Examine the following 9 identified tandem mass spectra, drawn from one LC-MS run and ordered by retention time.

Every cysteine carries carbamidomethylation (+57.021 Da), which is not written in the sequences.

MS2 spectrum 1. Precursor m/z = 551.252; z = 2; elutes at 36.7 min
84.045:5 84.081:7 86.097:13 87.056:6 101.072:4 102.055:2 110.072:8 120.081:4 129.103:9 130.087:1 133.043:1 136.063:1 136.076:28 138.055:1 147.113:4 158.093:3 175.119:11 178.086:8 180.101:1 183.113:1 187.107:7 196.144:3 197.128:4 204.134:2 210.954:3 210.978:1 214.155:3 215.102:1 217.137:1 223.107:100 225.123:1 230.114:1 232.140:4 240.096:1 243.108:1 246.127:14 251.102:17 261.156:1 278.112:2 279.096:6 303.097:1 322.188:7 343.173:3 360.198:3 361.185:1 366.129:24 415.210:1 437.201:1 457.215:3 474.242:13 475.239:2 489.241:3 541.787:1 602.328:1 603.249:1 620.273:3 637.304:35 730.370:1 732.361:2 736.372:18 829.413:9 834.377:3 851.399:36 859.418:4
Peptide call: SYDVYNQGR, 99%
Modifications: none | Explained intensity: 72% | Cleavages seen: 7 of 8
Fragment annotation: y1 (175.119), y2 (232.140), y3 (360.198), y4 (474.242), y5 (637.304), y6 (736.372), y7 (851.399), b2 (251.102), b3 (366.129), y1-NH3 (158.093), y3-NH3 (343.173), y4-NH3 (457.215), y5-NH3 (620.273), y7-NH3 (834.377), a2 (223.107), int DV-CO (187.107), int DV (215.102), int NQ (243.108), int YN (278.112), int YD (279.096), imm. Q-NH3 (84.045), imm. N (87.056), imm. Q (101.072), imm. Y (136.076), y4 M+1 (475.239)

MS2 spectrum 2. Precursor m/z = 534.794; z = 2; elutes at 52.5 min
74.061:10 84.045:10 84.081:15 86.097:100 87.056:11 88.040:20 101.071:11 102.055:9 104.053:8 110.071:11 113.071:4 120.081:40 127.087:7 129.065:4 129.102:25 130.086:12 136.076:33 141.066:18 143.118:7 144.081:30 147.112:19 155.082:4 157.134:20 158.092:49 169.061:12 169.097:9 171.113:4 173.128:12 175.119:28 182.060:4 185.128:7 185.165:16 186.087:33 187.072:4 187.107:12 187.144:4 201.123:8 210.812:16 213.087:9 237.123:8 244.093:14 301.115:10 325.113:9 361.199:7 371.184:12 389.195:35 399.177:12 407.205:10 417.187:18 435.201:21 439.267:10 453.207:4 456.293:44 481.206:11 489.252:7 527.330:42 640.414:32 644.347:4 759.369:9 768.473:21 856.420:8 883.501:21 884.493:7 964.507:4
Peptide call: NADQLAPALR, 99%
Modifications: none | Explained intensity: 44% | Cleavages seen: 6 of 9
Fragment annotation: y1 (175.119), y4 (456.293), y5 (527.330), y6 (640.414), y7 (768.473), y8 (883.501), b2 (186.087), b3 (301.115), y4-NH3 (439.267), b2-NH3 (169.061), a1 (87.056), a2 (158.092), imm. Q-NH3 (84.045), imm. L/I (86.097), imm. D (88.040), imm. Q (101.071), y8 M+1 (884.493)

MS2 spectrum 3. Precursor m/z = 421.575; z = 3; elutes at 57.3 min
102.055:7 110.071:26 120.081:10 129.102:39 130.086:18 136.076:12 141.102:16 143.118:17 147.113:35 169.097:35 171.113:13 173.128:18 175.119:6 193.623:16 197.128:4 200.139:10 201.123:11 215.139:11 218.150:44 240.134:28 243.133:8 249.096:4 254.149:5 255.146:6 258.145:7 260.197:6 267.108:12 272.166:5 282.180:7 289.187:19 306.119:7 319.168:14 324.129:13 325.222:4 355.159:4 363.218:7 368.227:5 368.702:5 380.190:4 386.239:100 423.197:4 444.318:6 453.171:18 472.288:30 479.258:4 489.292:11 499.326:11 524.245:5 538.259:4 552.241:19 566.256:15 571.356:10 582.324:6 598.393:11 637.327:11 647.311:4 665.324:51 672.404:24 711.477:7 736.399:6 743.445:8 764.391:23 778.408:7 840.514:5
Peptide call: VGEHELVIPAAK, 99%
Modifications: none | Explained intensity: 74% | Cleavages seen: 10 of 11
Fragment annotation: y1 (147.113), y2 (218.150), y3 (289.187), y4 (386.239), y4 2+ (193.623), y5 (499.326), y6 (598.393), y7 (711.477), y8 (840.514), y9 2+ (489.292), y11 2+ (582.324), b4 (423.197), b5 (552.241), b6 (665.324), b7 (764.391), y1-NH3 (130.086), y2-H2O (200.139), y2-NH3 (201.123), y4-H2O (368.227), b6-H2O (647.311), a2 (129.102), a3 (258.145), a5 (524.245), a6 (637.327), a7 (736.399), int PA-CO (141.102), int PA (169.097), int EL-CO (215.139), int PAA (240.134), int EL (243.133), int EH-H2O (249.096), int EH (267.108), int IPA (282.180), int GEH-H2O (306.119), int GEH (324.129), int HEL (380.190), int GEHE (453.171), int HELV (479.258), imm. E (102.055), imm. H (110.071)

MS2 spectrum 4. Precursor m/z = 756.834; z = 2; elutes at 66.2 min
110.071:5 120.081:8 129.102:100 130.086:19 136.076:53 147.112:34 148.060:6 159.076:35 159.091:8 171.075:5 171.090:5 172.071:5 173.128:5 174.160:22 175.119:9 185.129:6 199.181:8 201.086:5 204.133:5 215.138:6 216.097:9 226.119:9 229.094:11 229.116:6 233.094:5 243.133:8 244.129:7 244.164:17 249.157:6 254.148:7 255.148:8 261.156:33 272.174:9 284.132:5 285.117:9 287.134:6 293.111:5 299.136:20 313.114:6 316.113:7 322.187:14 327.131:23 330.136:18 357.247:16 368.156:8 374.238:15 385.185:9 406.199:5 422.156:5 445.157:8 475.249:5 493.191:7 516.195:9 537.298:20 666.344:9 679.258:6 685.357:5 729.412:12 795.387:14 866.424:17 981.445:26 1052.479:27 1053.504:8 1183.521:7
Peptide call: TGGNMADAEEYLNK, 99%
Modifications: none | Explained intensity: 61% | Cleavages seen: 12 of 13
Fragment annotation: y1 (147.112), y2 (261.156), y3 (374.238), y4 (537.298), y5 (666.344), y6 (795.387), y7 (866.424), y8 (981.445), y9 (1052.479), y10 (1183.521), b2 (159.076), b3 (216.097), b4 (330.136), y1-H2O (129.102), y1-NH3 (130.086), y2-NH3 (244.129), b4-NH3 (313.114), int GN (172.071), int AE (201.086), int GGN (229.094), int EY (293.111), int DAE (316.113), int EYL (406.199), int EEY (422.156), int DAEE (445.157), int AEEY (493.191), imm. Y (136.076)

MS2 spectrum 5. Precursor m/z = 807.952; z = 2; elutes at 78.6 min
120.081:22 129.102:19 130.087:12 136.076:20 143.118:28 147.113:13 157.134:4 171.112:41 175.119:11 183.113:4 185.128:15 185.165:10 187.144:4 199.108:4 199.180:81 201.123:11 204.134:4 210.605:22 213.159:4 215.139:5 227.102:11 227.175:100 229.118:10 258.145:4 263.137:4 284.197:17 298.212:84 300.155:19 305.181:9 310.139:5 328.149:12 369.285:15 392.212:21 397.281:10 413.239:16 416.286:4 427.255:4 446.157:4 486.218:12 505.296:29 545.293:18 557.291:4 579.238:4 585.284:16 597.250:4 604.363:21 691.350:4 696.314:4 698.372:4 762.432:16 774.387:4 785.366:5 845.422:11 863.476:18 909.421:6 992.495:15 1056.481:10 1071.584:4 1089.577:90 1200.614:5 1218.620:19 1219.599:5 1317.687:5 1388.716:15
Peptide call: IIAVEPETSAVLSTGK, 99%
Modifications: none | Explained intensity: 82% | Cleavages seen: 12 of 15
Fragment annotation: y1 (147.113), y2 (204.134), y3 (305.181), y4 (392.212), y5 (505.296), y6 (604.363), y8 (762.432), y9 (863.476), y11 (1089.577), y11 2+ (545.293), y12 (1218.620), y13 (1317.687), y14 (1388.716), b2 (227.175), b3 (298.212), b4 (397.281), y1-H2O (129.102), y1-NH3 (130.087), y12-H2O (1200.614), a2 (199.180), a4 (369.285), int AV-CO (143.118), int IA-CO (157.134), int AV (171.112), int LS-H2O (183.113), int IA (185.128), int VL-CO (185.165), int EP-CO (199.108), int LS (201.123), int VL (213.159), int EP (227.102), int VE (229.118), int SAV (258.145), int IAV (284.197), int AVE (300.155), int PET-H2O (310.139), int PET (328.149), int IAVE (413.239), int PETSA (486.218), int PETSAV (585.284)

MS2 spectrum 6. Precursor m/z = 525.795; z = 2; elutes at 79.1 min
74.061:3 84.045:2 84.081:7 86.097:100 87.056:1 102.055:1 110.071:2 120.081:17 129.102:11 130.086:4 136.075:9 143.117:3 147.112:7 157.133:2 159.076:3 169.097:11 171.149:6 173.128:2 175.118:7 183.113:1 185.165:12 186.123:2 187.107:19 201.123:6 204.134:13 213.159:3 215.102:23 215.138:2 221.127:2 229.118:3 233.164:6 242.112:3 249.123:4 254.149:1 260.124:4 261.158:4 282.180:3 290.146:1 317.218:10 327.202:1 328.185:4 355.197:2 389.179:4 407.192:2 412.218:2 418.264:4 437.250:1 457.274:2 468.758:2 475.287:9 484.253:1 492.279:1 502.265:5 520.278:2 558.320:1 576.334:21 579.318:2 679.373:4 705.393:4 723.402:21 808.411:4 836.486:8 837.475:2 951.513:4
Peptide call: VDIFTGTLGK, 99%
Modifications: none | Explained intensity: 76% | Cleavages seen: 9 of 9
Fragment annotation: y1 (147.112), y2 (204.134), y3 (317.218), y4 (418.264), y5 (475.287), y6 (576.334), y7 (723.402), y8 (836.486), y9 (951.513), b2 (215.102), b3 (328.185), y1-H2O (129.102), y1-NH3 (130.086), y2-H2O (186.123), y5-H2O (457.274), y6-H2O (558.320), y7-H2O (705.393), a2 (187.107), int TG (159.076), int DI-CO (201.123), int TL (215.138), int FT-CO (221.127), int DI (229.118), int IF-CO (233.164), int TGT-H2O (242.112), int FT (249.123), int TGT (260.124), int IF (261.158), int FTGT (407.192), imm. T (74.061), imm. K-NH3 (84.081), imm. L/I (86.097), imm. F (120.081)

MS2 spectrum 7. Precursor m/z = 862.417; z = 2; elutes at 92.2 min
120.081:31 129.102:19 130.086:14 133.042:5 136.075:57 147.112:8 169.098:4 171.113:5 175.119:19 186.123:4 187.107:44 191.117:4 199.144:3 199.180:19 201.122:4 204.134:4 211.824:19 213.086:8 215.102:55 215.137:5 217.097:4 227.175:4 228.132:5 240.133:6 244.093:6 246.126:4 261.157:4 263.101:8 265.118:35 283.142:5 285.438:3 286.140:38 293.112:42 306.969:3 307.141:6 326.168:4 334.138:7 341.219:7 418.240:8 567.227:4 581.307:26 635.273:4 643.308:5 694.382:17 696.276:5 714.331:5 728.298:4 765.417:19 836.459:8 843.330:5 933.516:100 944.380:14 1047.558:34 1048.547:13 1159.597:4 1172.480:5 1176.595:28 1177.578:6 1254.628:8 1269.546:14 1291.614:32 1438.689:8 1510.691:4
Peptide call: DVAFDENPAAIYAATR, 99%
Modifications: none | Explained intensity: 64% | Cleavages seen: 12 of 15
Fragment annotation: y1 (175.119), y4 (418.240), y5 (581.307), y6 (694.382), y7 (765.417), y8 (836.459), y9 (933.516), y10 (1047.558), y11 (1176.595), y12 (1291.614), y13 (1438.689), b2 (215.102), b3 (286.140), a2 (187.107), int PA (169.098), int VA (171.113), int PAA (240.133), int EN (244.093), int FD (263.101), int NPA (283.142), int AFD (334.138), imm. F (120.081), imm. Y (136.075), y10 M+1 (1048.547)

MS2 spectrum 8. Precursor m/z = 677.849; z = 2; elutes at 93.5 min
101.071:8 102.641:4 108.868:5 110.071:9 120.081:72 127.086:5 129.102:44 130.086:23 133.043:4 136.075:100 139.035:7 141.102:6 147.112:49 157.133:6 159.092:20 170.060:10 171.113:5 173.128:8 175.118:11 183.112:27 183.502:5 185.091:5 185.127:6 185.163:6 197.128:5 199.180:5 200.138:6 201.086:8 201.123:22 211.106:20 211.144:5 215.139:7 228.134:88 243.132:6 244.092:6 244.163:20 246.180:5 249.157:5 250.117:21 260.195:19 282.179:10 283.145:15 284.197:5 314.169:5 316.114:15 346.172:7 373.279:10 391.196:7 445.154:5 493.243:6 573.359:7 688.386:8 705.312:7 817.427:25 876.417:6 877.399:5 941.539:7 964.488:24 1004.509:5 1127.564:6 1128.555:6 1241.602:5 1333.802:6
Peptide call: INYFEDAELIK, 99%
Modifications: none | Explained intensity: 63% | Cleavages seen: 9 of 10
Fragment annotation: y1 (147.112), y2 (260.195), y3 (373.279), y5 (573.359), y6 (688.386), y7 (817.427), y8 (964.488), y9 (1127.564), y10 (1241.602), b2 (228.134), b3 (391.196), y1-H2O (129.102), y1-NH3 (130.086), b2-NH3 (211.106), a2 (200.138), int AE (201.086), int EL-CO (215.139), int EL (243.132), int AEL (314.169), int EDA (316.114), int EDAE (445.154), imm. F (120.081), imm. Y (136.075), y9 M+1 (1128.555)

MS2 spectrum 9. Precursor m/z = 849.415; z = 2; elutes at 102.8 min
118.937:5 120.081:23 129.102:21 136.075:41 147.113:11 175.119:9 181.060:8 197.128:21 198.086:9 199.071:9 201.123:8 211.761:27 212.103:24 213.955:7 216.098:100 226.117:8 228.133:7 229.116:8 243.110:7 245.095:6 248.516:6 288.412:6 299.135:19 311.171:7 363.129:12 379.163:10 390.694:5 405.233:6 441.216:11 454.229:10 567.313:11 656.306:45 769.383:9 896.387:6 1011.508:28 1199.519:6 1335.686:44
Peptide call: SQM(ox)PNIELIAQYM(ox)K, 90%
Modifications: oxidation on M3 and oxidation on M13 | Explained intensity: 68% | Cleavages seen: 6 of 13
Fragment annotation: y1 (147.113), y5 (656.306), y6 (769.383), y8 (1011.508), y11 (1335.686), b2 (216.098), b3 (363.129), y1-H2O (129.102), b2-H2O (198.086), b2-NH3 (199.071), b3-CH4SO (299.135), int PN (212.103), int NI (228.133), int M(ox)P (245.095), int PNIE (454.229), int PNIEL (567.313), imm. Y (136.075)

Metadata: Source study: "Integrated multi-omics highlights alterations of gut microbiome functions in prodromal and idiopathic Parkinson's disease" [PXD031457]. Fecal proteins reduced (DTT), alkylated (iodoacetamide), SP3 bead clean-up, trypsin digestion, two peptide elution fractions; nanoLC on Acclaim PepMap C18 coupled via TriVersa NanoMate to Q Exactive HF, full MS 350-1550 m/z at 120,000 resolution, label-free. Experimental condition: organism: human gut metagenome; material: feces. Digested with trypsin. Analysis was carried out on Q Exactive HF.